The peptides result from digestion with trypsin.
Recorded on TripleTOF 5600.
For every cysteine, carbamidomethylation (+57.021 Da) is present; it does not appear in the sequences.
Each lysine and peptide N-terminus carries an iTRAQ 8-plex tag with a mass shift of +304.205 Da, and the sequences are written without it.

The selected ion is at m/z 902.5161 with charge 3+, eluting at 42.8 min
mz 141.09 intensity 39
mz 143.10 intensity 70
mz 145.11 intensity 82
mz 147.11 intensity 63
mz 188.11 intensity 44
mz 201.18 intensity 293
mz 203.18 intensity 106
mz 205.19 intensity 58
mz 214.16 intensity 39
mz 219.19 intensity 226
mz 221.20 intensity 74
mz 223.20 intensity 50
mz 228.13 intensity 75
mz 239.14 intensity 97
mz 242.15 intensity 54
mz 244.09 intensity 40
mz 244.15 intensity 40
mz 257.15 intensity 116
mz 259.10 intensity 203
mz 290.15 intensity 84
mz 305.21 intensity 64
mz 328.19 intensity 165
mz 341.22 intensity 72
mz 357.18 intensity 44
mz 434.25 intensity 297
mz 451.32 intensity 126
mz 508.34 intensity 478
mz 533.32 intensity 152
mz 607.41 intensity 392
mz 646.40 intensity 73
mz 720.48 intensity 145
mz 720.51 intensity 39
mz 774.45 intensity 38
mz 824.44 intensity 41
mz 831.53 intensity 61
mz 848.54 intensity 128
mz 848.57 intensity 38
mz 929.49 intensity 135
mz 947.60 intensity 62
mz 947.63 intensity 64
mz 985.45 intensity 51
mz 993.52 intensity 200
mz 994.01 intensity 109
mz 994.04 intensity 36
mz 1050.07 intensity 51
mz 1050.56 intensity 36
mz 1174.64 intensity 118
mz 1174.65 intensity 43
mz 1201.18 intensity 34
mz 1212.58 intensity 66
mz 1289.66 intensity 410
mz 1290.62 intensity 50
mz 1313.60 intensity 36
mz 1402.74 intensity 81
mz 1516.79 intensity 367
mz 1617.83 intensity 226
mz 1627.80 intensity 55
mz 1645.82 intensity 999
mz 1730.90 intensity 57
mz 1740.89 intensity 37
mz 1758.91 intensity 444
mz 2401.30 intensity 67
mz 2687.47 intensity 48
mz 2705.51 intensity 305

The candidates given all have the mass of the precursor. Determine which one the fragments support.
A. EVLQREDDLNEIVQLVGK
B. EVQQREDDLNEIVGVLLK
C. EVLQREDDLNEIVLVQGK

Answer: A
Ion matches (b and y): 17 for A, 3 for B and 14 for C.

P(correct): 99%
Annotated peaks: 451.32 y1 | 508.34 y2 | 607.41 y3 | 720.48 y4 | 848.54 y5 | 434.25 b1 | 533.32 b2 | 646.40 b3 | 1174.64 b7 | 1289.66 b8 | 1402.74 b9 | 1516.79 b10 | 1645.82 b11 | 1758.91 b12 | 929.49 b13(2+) | 993.52 b14(2+) | 1050.07 b15(2+) | 1627.80 b11-H2O | 1740.89 b12-H2O | 1617.83 a11 | 2705.51 parent | 214.16 LQ-CO internal | 228.13 LN internal | 242.15 LQ internal | 341.22 VLQ internal | 305.21 cleaved tag